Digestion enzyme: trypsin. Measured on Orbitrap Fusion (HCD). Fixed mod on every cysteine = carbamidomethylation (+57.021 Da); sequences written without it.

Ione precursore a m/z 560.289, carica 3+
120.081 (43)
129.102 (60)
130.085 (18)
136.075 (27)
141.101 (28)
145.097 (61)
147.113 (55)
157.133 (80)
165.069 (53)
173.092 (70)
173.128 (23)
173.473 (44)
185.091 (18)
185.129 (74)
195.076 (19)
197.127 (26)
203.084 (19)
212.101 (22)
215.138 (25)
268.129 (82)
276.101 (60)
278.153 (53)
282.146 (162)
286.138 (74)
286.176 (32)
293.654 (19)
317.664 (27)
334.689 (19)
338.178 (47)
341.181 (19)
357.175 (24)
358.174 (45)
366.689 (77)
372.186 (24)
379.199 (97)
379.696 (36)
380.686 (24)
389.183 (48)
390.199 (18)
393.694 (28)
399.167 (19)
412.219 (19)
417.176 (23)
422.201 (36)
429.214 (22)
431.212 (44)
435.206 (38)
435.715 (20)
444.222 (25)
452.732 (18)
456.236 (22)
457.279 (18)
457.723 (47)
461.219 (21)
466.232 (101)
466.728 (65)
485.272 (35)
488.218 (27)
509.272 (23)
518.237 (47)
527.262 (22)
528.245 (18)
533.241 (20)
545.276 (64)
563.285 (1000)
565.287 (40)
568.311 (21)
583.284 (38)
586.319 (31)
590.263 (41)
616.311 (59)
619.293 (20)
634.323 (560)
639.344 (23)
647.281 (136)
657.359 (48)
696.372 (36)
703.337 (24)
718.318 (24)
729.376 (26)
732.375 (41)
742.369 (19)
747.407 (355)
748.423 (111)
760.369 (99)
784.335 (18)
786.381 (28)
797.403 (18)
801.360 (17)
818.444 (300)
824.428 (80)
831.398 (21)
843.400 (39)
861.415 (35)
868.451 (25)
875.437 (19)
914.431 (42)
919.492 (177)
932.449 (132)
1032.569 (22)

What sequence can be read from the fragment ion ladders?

The precursor at m/z 560.289, charge 3+, has a neutral mass of 1677.845 Da.

y-ion series, C-terminus onward, starting at 19.018 (water plus a proton):
y1 147.113: +128.095 = K
y2 278.153: +131.040 = M
y3 379.199: +101.046 = T
y4 466.232: +87.033 = S
y5 563.285: +97.053 = P
y6 634.323: +71.038 = A
y7 747.407: +113.084 = L/I
y8 818.444: +71.037 = A
y9 919.492: +101.048 = T
y10 1032.569: +113.077 = L/I
Beyond the last y ion, up to the whole peptide (MH+): 646.28 = a gap (residues unknown)

b ions in order from the N-terminus, measured from a proton (1.007):
b2 276.101: +275.094 = tentatively M(+15.99) + Q, order unknown
b(n) 518.237: +242.136 = tentatively E + L/I, or K + N, order unknown
b(n) 647.281: +129.044 = E
b(n) 760.369: +113.088 = L/I
b(n) 861.415: +101.046 = T
b(n) 932.449: +71.034 = A

Partial sequence: [gap 275.094][gap 242.136]ELTALAPSTMK. Each L may be isoleucine.

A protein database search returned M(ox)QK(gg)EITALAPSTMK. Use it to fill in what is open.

The gap of 275.094 is M(ox)Q, calculated 275.094.
The gap of 242.136 is K(gg), calculated 242.138.
The whole peptide comes to 1677.843 Da, against 1677.845 measured.

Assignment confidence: almost certain
Identified fragments: 147.113: y(1) +K, 278.153: y(2) +M, 379.199: y(3) +T, 466.232: y(4) +S, 563.285: y(5) +P, 282.146: y(5)++, 634.323: y(6) +A, 317.664: y(6)++, 747.407: y(7) +L, 818.444: y(8) +A, 919.492: y(9) +T, 1032.569: y(10) +I, 276.101: b(2) +M(ox)Q, 518.237: b(3) +K(gg), 647.281: b(4) +E, 760.369: b(5) +I, 380.686: b(5)++, 861.415: b(6) +T, 431.212: b(6)++, 932.449: b(7) +A, 466.728: b(7)++, 129.102: y(1)-H2O, 130.085: y(1)-NH3, 545.276: y(5)-H2O, 616.311: y(6)-H2O, 212.101: b(2)-CH4SO, 583.284: b(4)-CH4SO, 696.372: b(5)-CH4SO, 843.400: b(6)-H2O, 422.201: b(6)-H2O++, 868.451: b(7)-CH4SO, 914.431: b(7)-H2O, 457.723: b(7)-H2O++, 732.375: a(5), 145.097: internal TA-CO, 157.133: internal AL-CO, 173.092: internal TA, 185.091: internal PS, 185.129: internal AL, 197.127: internal IT-H2O, 215.138: internal IT, 268.129: internal PST-H2O, 286.138: internal PST, 286.176: internal ITA, 357.175: internal APST, 372.186: internal K(gg)E, 485.272: internal K(gg)EI, 586.319: internal K(gg)EIT